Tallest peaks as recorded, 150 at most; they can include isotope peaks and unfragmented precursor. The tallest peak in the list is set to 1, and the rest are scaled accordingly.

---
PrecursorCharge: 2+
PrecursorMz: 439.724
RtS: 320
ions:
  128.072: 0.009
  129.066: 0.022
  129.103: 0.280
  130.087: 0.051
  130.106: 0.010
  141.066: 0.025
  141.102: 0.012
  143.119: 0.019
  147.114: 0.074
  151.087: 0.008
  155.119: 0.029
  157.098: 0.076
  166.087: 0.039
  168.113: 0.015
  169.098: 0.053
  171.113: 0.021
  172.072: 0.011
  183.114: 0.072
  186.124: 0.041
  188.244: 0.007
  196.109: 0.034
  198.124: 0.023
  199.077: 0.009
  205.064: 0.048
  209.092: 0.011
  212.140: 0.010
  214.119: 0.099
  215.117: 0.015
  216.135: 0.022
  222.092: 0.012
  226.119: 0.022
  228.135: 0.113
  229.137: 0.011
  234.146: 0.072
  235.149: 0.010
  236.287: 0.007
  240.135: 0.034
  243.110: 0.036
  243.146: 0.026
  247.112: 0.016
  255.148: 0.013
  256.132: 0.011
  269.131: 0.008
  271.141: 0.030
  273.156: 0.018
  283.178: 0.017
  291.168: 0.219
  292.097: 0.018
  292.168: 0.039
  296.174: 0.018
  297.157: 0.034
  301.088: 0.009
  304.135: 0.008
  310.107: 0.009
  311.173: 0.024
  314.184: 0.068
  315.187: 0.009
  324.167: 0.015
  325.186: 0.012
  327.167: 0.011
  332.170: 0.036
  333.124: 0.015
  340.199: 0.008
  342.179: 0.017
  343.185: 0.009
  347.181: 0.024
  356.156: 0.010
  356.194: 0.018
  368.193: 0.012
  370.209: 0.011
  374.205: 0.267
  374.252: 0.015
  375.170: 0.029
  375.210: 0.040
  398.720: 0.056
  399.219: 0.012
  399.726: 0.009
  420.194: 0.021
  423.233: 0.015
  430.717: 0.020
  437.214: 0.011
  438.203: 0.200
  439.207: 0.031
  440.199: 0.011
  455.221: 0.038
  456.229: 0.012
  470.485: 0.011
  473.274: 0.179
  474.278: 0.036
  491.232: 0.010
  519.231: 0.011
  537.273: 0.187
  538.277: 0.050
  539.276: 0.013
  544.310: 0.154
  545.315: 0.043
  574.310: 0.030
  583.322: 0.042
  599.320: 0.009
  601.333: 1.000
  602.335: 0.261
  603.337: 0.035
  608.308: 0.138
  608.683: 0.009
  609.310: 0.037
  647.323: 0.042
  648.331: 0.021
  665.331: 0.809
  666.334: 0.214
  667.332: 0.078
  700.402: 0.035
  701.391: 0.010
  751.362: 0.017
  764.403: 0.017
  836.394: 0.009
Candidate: GGVGAVM(+15.99)GSK
Probability: 99%
Could also be: nothing close
Matched intensity: 77%; Measured neutral mass: 877.433 Da; Stretches of unproven order: V6-M7
Fragment annotation: [(147.11, "y1+ +K"), (234.15, "y2+ +S"), (291.17, "y3+ +G"), (537.27, "y5+ +VM(+15.99)"), (608.31, "y6+ +A"), (665.33, "y7+ +G"), (764.40, "y8+ +V"), (214.12, "b3+ +GGV"), (271.14, "b4+ +G"), (342.18, "b5+ +A"), (129.10, "y1-H2O+"), (130.09, "y1-NH3+"), (216.14, "y2-H2O+"), (273.16, "y3-H2O+"), (374.21, "y4-CH4SO+"), (420.19, "y4-H2O+"), (473.27, "y5-CH4SO+"), (544.31, "y6-CH4SO+"), (601.33, "y7-CH4SO+"), (647.32, "y7-H2O+"), (700.40, "y8-CH4SO+"), (196.11, "b3-H2O+"), (324.17, "b5-H2O+"), (423.23, "b6-H2O+"), (186.12, "a3+"), (243.15, "a4+"), (314.18, "a5+"), (430.72, "precursor-H2O++"), (228.14, "int VGA"), (292.10, "int M(+15.99)GS"), (304.14, "int VM(+15.99)G"), (375.17, "int GAVM(+15.99)"), (130.11, "y1-H2O+ isotope"), (229.14, "int VGA isotope"), (235.15, "y2+ isotope"), (292.17, "y3+ isotope"), (315.19, "a5+ isotope"), (343.19, "b5+ isotope"), (375.21, "y4-CH4SO+ isotope"), (474.28, "y5-CH4SO+ isotope"), (538.28, "y5+ isotope"), (539.28, "y5+ 2nd isotope"), (545.32, "y6-CH4SO+ isotope"), (602.34, "y7-CH4SO+ isotope"), (603.34, "y7-CH4SO+ 2nd isotope"), (609.31, "y6+ isotope"), (648.33, "y7-H2O+ isotope"), (666.33, "y7+ isotope"), (667.33, "y7+ 2nd isotope")]

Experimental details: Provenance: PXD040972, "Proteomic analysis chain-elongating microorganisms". Recorded for this sample: organism: Clostridium kluyveri-dominated enrichment culture; material: cell pellet; medium: mineral medium. Digestion protease: trypsin. Instrument: Q Exactive (fragmentation by HCD).